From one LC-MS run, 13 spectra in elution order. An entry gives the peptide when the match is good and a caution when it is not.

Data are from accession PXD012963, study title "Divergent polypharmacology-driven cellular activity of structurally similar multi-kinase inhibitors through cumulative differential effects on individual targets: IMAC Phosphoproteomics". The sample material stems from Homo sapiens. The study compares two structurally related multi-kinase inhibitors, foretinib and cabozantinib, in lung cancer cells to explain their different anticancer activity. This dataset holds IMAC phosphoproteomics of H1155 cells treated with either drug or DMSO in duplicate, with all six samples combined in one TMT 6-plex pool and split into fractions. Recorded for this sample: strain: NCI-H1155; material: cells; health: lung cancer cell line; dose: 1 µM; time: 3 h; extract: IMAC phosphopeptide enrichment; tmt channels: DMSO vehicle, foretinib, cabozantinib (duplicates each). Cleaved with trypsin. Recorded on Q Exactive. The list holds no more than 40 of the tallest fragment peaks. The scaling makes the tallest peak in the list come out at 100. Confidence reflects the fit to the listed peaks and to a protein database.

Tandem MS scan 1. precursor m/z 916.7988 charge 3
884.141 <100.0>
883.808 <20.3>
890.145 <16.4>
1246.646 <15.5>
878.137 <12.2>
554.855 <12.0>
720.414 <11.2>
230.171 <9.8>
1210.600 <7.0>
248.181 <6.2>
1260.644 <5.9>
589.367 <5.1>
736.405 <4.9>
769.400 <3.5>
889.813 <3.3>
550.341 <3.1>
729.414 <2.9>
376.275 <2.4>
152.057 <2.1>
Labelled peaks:
* 376.275 = y1
* 550.341 = y3
* 736.405 = y5
* 1210.600 = y9
* 554.855 = b5^2
* 769.400 = b8^2
* 589.367 = b6-H3PO4^2
* 720.414 = b8-H3PO4^2
* 883.808 = parent-H3PO4^3
* 230.171 = cleaved tag
* 884.141 = parent-H3PO4^3+i
Top hit: (tmt)-LHK(tmt)RDS(ph)FDNC(cam)SLGESSK(tmt) selected as M+1
Match confidence: 90%
Calculated mass: 2746.3718 Da
Bonds covered: 5 of 16
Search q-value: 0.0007
Source protein: Telomere-associated protein RIF1 (RIF1, Q5UIP0)
Residues: 1683-1699
Organism: Homo sapiens

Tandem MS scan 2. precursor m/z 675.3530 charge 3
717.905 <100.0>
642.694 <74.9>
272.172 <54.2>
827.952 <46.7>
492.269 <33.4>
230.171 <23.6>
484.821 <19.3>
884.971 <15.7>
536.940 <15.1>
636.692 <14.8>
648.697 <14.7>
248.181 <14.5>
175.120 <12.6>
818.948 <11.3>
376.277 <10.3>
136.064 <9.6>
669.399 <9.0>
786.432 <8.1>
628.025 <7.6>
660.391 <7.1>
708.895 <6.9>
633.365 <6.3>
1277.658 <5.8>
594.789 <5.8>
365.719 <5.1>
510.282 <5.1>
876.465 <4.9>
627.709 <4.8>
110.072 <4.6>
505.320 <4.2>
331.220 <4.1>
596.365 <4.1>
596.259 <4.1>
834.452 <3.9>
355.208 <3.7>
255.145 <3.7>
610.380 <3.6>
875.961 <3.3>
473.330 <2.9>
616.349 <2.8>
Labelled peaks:
* 175.120 = y1
* 272.172 = y2
* 331.220 = b1
* 834.452 = b5
* 596.365 = b6^2
* 660.391 = b7^2
* 717.905 = b8^2
* 786.432 = b9^2
* 255.145 = y2-NH3
* 355.208 = y3-H3PO4
* 492.269 = y4-H3PO4
* 708.895 = b8-H2O^2
* 827.952 = b10-H3PO4^2
* 876.465 = b11-H3PO4^2
* 642.694 = parent-H3PO4^3
* 110.072 = imm H
* 230.171 = cleaved tag
Top hit: (tmt)-TFNLEK(tmt)QN(deam)HT(ph)PR
Match confidence: 85%
Calculated mass: 2023.0294 Da
Error: +3.8 ppm
Bonds covered: 8 of 11
Source protein: Non-POU domain-containing octamer-binding protein (NONO, Q15233)
Residues: 6-17
Organism: Homo sapiens

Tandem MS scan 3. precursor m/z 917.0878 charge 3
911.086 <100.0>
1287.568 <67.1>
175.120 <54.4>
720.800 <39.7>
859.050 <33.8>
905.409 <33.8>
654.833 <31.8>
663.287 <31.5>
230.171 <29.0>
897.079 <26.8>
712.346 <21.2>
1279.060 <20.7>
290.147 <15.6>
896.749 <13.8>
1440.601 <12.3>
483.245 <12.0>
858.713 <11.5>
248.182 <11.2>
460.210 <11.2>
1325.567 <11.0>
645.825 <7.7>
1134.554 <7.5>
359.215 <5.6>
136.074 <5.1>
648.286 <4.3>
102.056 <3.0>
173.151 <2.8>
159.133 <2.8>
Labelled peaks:
* 175.120 = y1
* 290.147 = y2
* 483.245 = y7^2
* 654.833 = y10^2
* 712.346 = y11^2
* 359.215 = b1
* 648.286 = b3
* 460.210 = b5^2
* 1325.567 = b8
* 663.287 = b8^2
* 1440.601 = b9
* 720.800 = b9^2
* 1287.568 = b18^2
* 645.825 = y10-H2O^2
* 1279.060 = b18-NH3^2
* 911.086 = parent-NH3^3
* 102.056 = imm E
* 136.074 = imm Y
* 230.171 = cleaved tag
Top hit: (tmt)-EC(cam)ERDYQDDTLELYNREDR selected as M+1
Match confidence: 90%
Calculated mass: 2747.2296 Da
Bonds covered: 8 of 18
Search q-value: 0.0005
Source protein: YLP motif-containing protein 1 (YLPM1, P49750)
Residues: 1229-1247
Organism: Homo sapiens

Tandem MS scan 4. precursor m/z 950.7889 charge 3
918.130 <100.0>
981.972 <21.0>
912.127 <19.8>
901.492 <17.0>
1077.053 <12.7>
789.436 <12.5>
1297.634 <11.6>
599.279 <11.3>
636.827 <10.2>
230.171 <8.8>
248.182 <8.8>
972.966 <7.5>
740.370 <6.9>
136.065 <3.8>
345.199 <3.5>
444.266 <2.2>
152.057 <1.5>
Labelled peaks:
* 599.279 = y5
* 740.370 = y11^2
* 981.972 = y15^2
* 345.199 = b1
* 444.266 = b2
* 972.966 = y15-H2O^2
* 789.436 = b5-H3PO4
* 636.827 = b9-H3PO4^2
* 1077.053 = b15-H3PO4^2
* 230.171 = cleaved tag
Top hit: (tmt)-DVYLS(ph)PRDDGYSTK(tmt)DSYSSR selected as M+1
Match confidence: 90%
Calculated mass: 2848.3322 Da
Bonds covered: 5 of 19

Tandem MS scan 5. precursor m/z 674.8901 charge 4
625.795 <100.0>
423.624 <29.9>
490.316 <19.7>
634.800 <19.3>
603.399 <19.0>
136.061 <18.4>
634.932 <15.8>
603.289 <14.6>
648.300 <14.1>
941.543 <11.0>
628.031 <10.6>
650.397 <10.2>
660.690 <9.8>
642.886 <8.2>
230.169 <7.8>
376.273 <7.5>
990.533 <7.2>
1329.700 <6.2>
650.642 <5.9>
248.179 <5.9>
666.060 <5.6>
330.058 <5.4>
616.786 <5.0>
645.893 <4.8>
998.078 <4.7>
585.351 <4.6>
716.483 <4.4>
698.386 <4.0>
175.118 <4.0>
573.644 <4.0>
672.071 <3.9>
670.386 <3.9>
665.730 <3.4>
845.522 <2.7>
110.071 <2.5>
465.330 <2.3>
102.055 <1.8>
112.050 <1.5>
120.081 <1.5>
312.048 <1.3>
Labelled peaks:
* 376.273 = y1
* 490.316 = y2
* 603.399 = y3
* 716.483 = y4
* 845.522 = y5
* 1329.700 = y9
* 990.533 = b11^2
* 660.690 = b11^3
* 698.386 = b12^3
* 634.932 = b6-H3PO4^2
* 941.543 = b11-H3PO4^2
* 998.078 = b12-H3PO4^2
* 670.386 = parent-NH3^4
* 102.055 = imm E
* 230.169 = cleaved tag
Top hit: (tmt)-K(tmt)GAK(tmt)LT(ph)PEEEEILNK(tmt) selected as M+1
Match confidence: 90%
Calculated mass: 2694.5380 Da
Bonds covered: 6 of 14
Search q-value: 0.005
Source protein: Small ribosomal subunit protein eS8 (RPS8, P62241)
Residues: 125-139
Organism: Homo sapiens

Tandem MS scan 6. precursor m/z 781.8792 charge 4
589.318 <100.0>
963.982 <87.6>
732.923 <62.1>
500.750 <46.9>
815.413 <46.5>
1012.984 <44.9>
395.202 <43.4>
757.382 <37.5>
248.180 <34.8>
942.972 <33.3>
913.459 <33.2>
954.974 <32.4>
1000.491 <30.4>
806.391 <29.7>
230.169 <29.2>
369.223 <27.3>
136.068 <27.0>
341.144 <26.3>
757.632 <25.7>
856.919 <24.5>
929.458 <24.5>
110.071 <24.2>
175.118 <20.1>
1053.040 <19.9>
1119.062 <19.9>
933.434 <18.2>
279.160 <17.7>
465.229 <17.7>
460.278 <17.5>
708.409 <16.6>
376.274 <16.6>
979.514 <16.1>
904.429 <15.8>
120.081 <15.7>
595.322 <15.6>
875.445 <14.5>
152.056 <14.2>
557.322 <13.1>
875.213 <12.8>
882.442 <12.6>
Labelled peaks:
* 175.118 = y1
* 279.160 = y4^2
* 1012.984 = y16^2
* 460.278 = b2
* 589.318 = b3
* 815.413 = b5
* 929.458 = b6
* 1000.491 = b7
* 1119.062 = b18^2
* 395.202 = y6-H3PO4^2
* 904.429 = y7-H3PO4
* 806.391 = y13-H3PO4^2
* 856.919 = y14-H3PO4^2
* 913.459 = y15-H3PO4^2
* 963.982 = y16-H3PO4^2
* 1053.040 = b17-NH3^2
* 341.144 = int PEN
* 230.169 = cleaved tag
Top hit: (tmt)-MVEPENAVTITPLRPEDDYS(ph)PRER selected as M+1
Match confidence: 99%
Calculated mass: 3122.4947 Da
Bonds covered: 9 of 23
Source protein: Protein scribble homolog (SCRIB, Q14160)
Residues: 816-839
Organism: Homo sapiens

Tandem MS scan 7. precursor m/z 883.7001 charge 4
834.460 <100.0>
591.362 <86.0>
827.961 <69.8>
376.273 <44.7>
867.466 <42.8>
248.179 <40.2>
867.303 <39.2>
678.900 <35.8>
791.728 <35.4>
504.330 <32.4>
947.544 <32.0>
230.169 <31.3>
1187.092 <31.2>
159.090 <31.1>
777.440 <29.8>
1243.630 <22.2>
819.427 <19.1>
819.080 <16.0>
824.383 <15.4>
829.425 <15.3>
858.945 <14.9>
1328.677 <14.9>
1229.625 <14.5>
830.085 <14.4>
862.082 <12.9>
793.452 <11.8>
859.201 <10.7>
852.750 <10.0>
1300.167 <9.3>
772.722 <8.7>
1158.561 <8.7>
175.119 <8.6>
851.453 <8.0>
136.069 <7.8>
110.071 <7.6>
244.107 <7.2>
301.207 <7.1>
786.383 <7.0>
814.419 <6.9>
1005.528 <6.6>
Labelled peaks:
* 376.273 = y1
* 504.330 = y2
* 591.362 = y3
* 777.440 = y4
* 834.460 = y5
* 947.544 = y6
* 678.900 = b9^2
* 793.452 = b11^2
* 824.383 = b19^3
* 862.082 = b20^3
* 827.961 = b12-H3PO4^2
* 1187.092 = b19-H3PO4^2
* 1243.630 = b20-H3PO4^2
* 1300.167 = b21-H3PO4^2
* 1328.677 = b22-H3PO4^2
* 858.945 = parent-H3PO4^4
* 244.107 = int GW
* 159.090 = imm W
* 230.169 = cleaved tag
* 859.201 = parent-H3PO4^4+i
Top hit: (tmt)-RGAGAELK(tmt)DTQS(ph)PSTC(cam)SEGLLGWSQK(tmt) selected as M+1
Match confidence: 85%
Calculated mass: 3529.7845 Da
Bonds covered: 9 of 25
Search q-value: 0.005
Source protein: 182 kDa tankyrase-1-binding protein (TNKS1BP1, Q9C0C2)
Residues: 701-726
Organism: Homo sapiens

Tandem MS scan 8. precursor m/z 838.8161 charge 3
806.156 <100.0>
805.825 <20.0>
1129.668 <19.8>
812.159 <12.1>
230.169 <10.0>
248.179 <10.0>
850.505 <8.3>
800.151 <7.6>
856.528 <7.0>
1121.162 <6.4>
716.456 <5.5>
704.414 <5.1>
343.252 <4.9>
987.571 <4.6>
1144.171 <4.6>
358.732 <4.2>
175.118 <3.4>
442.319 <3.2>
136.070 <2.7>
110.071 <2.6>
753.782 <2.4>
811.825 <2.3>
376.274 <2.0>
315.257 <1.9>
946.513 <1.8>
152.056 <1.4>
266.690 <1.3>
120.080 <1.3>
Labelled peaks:
* 175.118 = y1
* 266.690 = y2^2
* 716.456 = y4
* 358.732 = y4^2
* 343.252 = b1
* 442.319 = b2
* 704.414 = b4
* 946.513 = b6
* 856.528 = y11-H3PO4^2
* 987.571 = y13-H3PO4^2
* 850.505 = b11-H3PO4^2
* 315.257 = a1
* 805.825 = parent-H3PO4^3
* 120.080 = imm F
* 230.169 = cleaved tag
* 806.156 = parent-H3PO4^3+i
Top hit: (tmt)-LVFDNQLTIK(tmt)S(ph)PSK(tmt)R selected as M+1
Match confidence: 90%
Lower-ranked matches: (tmt)-LVFDNQLT(ph)IK(tmt)SPSK(tmt)R selected as M+1 - 5%
Calculated mass: 2512.4387 Da
Bonds covered: 7 of 14
Source protein: Cell division control protein 6 homolog (CDC6, Q99741)
Residues: 96-110
Organism: Homo sapiens

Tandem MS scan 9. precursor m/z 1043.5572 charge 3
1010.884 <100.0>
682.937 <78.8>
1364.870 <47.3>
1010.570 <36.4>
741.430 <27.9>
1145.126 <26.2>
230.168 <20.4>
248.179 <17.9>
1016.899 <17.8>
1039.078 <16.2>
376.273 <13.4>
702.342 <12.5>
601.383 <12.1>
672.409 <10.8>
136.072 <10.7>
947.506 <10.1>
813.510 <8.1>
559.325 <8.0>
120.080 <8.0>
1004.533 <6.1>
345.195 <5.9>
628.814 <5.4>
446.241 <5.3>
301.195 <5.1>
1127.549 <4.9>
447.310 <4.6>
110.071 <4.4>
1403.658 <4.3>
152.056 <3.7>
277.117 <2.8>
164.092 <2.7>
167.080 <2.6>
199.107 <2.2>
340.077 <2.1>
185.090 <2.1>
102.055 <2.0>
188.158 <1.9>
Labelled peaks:
* 813.510 = y5
* 1364.870 = y8
* 682.937 = y8^2
* 1039.078 = y14^2
* 1145.126 = y16^2
* 345.195 = b1
* 446.241 = b2
* 559.325 = b3
* 672.409 = b4
* 741.430 = b5-H3PO4
* 1010.570 = parent-H3PO4^3
* 167.080 = int PS-H2O
* 185.090 = int PS
* 277.117 = int FE
* 102.055 = imm E
* 120.080 = imm F
* 230.168 = cleaved tag
Top hit: (tmt)-DTLLS(ph)PDSSFEYVPPK(tmt)PK(tmt)PSR selected as M+1
Match confidence: 90%
Calculated mass: 3126.6611 Da
Bonds covered: 8 of 20
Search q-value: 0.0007
Source protein: Chromosome-associated kinesin KIF4A (KIF4A, O95239)
Residues: 1009-1029
Organism: Homo sapiens

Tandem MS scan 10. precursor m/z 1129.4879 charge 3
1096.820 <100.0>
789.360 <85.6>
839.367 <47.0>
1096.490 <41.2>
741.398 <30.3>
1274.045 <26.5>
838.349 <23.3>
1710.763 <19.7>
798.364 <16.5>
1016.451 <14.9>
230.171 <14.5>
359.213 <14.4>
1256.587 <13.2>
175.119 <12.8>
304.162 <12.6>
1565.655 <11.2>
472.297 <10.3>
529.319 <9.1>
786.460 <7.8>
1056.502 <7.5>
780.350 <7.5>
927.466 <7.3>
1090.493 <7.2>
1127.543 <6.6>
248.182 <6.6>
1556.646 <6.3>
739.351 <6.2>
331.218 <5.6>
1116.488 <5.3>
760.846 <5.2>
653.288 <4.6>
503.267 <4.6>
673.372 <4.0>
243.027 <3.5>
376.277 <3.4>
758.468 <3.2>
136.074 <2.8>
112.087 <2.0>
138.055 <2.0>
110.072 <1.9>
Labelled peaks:
* 175.119 = y1
* 304.162 = y2
* 653.288 = y5
* 839.367 = y6
* 838.349 = y13^2
* 359.213 = b1
* 472.297 = b2
* 529.319 = b3
* 741.398 = b5
* 927.466 = b7
* 1056.502 = b8
* 1127.543 = b9
* 1256.587 = b10
* 1710.763 = b16
* 1274.045 = b23^2
* 760.846 = y12-H3PO4^2
* 789.360 = y13-H3PO4^2
* 1016.451 = y19-H3PO4^2
* 1116.488 = y21-H3PO4^2
* 331.218 = a1
* 1096.490 = parent-H3PO4^3
* 112.087 = imm R-NH3
* 136.074 = imm Y
* 230.171 = cleaved tag
* 1096.820 = parent-H3PO4^3+i
Top hit: (tmt)-ELGPDGEEAEGPGAGDGPPRS(ph)FDWGYEER selected as M+1
Match confidence: 99%
Calculated mass: 3384.4411 Da
Bonds covered: 13 of 28
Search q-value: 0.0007
Source protein: Negative elongation factor E (NELFE, P18615)
Residues: 145-173
Organism: Homo sapiens

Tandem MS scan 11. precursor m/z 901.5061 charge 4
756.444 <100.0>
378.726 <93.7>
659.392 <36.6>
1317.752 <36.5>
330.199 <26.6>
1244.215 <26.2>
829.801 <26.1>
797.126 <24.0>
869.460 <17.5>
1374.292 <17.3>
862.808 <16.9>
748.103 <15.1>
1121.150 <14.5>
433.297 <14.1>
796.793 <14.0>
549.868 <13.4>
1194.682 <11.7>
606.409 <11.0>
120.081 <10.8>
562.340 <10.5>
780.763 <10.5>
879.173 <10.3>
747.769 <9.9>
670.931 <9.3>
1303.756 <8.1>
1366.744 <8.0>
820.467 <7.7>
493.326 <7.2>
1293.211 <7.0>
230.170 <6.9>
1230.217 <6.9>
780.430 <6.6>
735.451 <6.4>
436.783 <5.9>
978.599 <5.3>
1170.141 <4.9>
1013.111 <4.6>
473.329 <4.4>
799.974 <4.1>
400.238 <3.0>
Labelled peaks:
* 433.297 = y2
* 562.340 = y3
* 659.392 = y4
* 330.199 = y4^2
* 756.444 = y5
* 378.726 = y5^2
* 436.783 = b4^2
* 493.326 = b5^2
* 549.868 = b6^2
* 606.409 = b7^2
* 670.931 = b8^2
* 735.451 = b9^2
* 799.974 = b10^2
* 978.599 = b11^2
* 1170.141 = b14^2
* 780.430 = b14^3
* 1293.211 = b16^2
* 1366.744 = b17^2
* 1013.111 = b12-H3PO4^2
* 1121.150 = b14-H3PO4^2
* 1194.682 = b15-H3PO4^2
* 1244.215 = b16-H3PO4^2
* 1317.752 = b17-H3PO4^2
* 1374.292 = b18-H3PO4^2
* 120.081 = imm F
* 230.170 = cleaved tag
* 780.763 = b14^3+i
Top hit: (tmt)-VK(tmt)GEILLEEEK(tmt)S(ph)TDFVFIPPEGK(tmt) selected as M+2
Match confidence: 90%
Lower-ranked matches: (tmt)-VK(tmt)GEILLEEEK(tmt)ST(ph)DFVFIPPEGK(tmt) selected as M+2 - 10%
Calculated mass: 3599.9915 Da
Bonds covered: 15 of 22
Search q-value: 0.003
Source protein: Telomere-associated protein RIF1 (RIF1, Q5UIP0)
Residues: 1035-1057
Organism: Homo sapiens

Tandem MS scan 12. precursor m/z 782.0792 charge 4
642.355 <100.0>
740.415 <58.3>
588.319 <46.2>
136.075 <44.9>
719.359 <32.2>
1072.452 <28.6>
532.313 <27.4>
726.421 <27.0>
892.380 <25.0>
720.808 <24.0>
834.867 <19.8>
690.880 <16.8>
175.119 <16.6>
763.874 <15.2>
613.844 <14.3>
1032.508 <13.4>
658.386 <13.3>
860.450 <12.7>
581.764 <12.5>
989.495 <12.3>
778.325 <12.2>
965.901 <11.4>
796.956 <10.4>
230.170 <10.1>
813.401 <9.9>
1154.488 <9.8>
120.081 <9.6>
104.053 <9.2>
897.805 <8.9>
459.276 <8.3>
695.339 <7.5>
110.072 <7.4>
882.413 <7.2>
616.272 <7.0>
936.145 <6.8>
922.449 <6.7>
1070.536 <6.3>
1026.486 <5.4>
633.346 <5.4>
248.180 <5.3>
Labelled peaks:
* 175.119 = y1
* 616.272 = y4
* 581.764 = y8^2
* 720.808 = y10^2
* 778.325 = y11^2
* 834.867 = y12^2
* 892.380 = y13^2
* 459.276 = b3
* 588.319 = b4
* 719.359 = b5
* 882.413 = b6
* 1072.452 = y17-H3PO4^2
* 104.053 = imm M
* 120.081 = imm F
* 136.075 = imm Y
* 230.170 = cleaved tag
Top hit: (tmt)-SAAEMYGSS(ph)FDLDYDFQRDYYDR selected as M+2
Match confidence: 75%
Lower-ranked matches: (tmt)-SAAEMYGS(ph)SFDLDYDFQRDYYDR selected as M+2 - 20%
Source protein: Isoform C1 of Heterogeneous nuclear ribonucleoproteins C1/C2 (HNRNPC, P07910-2)
Residues: 100-122
Organism: Homo sapiens

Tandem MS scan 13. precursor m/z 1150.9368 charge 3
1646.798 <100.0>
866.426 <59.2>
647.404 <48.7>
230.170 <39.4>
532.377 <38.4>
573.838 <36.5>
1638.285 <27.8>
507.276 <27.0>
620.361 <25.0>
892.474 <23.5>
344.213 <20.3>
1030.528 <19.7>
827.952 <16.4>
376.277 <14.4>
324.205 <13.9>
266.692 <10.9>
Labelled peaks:
* 376.277 = y1
* 532.377 = y2
* 266.692 = y2^2
* 647.404 = y3
* 324.205 = y3^2
* 573.838 = y8^2
* 344.213 = b1
* 507.276 = b2
* 620.361 = b3
* 866.426 = b5
* 827.952 = b10^2
* 892.474 = b11^2
* 1030.528 = b13^2
* 230.170 = cleaved tag
Top hit: (tmt)-NYIMDFQVGK(tmt)EFEEDLTGIDDRK(tmt) selected as M+1
Match confidence: 99%
Calculated mass: 3448.7793 Da
Bonds covered: 11 of 22
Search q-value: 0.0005
Source protein: Retinol-binding protein 1 (RBP1, P09455)
Residues: 60-82
Organism: Homo sapiens